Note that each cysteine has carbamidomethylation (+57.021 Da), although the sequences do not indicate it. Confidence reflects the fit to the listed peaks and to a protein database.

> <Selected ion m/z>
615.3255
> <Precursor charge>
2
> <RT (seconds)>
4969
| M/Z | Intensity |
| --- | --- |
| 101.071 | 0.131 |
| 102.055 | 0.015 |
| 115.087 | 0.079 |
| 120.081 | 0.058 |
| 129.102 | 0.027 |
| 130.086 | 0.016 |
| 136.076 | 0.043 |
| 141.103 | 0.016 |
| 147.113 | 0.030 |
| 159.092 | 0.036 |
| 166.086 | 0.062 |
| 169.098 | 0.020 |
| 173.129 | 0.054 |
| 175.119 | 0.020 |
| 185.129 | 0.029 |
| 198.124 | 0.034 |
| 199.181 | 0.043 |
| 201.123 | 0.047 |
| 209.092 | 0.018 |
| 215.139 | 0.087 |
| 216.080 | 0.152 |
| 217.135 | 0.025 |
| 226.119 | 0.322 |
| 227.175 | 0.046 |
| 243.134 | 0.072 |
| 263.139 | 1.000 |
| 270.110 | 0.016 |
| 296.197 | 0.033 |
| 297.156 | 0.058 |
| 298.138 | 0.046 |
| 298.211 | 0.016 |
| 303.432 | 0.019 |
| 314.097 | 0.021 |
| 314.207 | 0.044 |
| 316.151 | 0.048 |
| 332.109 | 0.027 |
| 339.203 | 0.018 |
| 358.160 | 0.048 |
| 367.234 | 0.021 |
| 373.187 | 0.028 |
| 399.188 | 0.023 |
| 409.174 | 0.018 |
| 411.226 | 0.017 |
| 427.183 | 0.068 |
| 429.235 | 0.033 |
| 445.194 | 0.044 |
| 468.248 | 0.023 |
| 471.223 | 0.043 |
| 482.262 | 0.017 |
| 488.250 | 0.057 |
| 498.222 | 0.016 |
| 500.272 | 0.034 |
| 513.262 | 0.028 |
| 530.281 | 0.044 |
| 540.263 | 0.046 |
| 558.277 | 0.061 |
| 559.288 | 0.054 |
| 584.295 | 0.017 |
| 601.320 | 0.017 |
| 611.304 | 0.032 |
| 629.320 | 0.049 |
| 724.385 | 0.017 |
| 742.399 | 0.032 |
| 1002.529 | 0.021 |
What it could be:
1) LEDSLLAPQPF (0.99)
Molecular formula: C57H88N12O18 | Calculated mass: 1228.6340 Da | Mass error: +2.0 ppm | Protein match: Leucine-rich HEV glycoprotein (Lrg1, Q91XL1) | Position in protein: 220-230 | Taxon: Mus musculus | Observed mass: 1228.636 Da | Peptide ends: one end was not made by the enzyme | Order not fixed by the main ion series: L1-E2, P8-Q9
Interpreted peaks: 101.071 [Imm-Q] | 102.055 [Imm-E] | 120.081 [Imm-F] | 141.103 [int(AP-CO)] | 166.086 [y1] | 169.098 [int(AP)] | 173.129 [int(SL-CO)] | 185.129 [int(LA)] | 198.124 [int(PQ-CO)] | 199.181 [int(LL-CO)] | 201.123 [int(SL)] | 215.139 [a2] | 226.119 [int(PQ)] | 227.175 [int(LL)] | 243.134 [b2] | 263.139 [y2] | 296.197 [int(SLL-H2O)] | 297.156 [int(APQ)] | 298.138 [int(DSL-H2O)] | 298.211 [int(LLA)] | 314.097 [int(EDS-H2O)] | 314.207 [int(SLL)] | 316.151 [int(DSL)] | 332.109 [int(EDS)] | 358.160 [b3] | 373.187 [y3-H2O] | 427.183 [b4-H2O] | 429.235 [int(DSLL)] | 445.194 [b4] | 471.223 [y4-NH3] | 488.250 [y4] | 530.281 [a5] | 540.263 [b5-H2O] | 558.277 [b5] | 559.288 [y5] | 724.385 [b7-H2O] | 742.399 [b7]

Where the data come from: The study covers Homo sapiens and Mus musculus. Proteins were cut into peptides with trypsin. Precursor fragmentation: HCD.